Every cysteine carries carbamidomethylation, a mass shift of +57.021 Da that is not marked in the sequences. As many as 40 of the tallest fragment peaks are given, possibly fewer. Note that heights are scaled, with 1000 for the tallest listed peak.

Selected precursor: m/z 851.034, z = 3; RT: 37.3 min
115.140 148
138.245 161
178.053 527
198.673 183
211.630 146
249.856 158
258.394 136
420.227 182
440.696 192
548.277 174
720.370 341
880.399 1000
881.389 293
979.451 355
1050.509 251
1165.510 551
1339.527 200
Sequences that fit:
1. YRDGFGASGSCEVDAVCATQSGTR, probability 90%
Modifications: only the fixed ones; Backbone bonds with an ion: 7 of 23; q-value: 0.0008; Observed mass: 2550.080 Da; Cleavage: one end was not made by the enzyme
Fragment assignments:
880.40	y8
1165.51	y11
979.45	y9
720.37	y7
1050.51	y10
440.70	y8 2+
420.23	y4
548.28	y5

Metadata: The peptides come from proteins digested with trypsin. The instrument in this experiment was Q Exactive; ions were fragmented by HCD.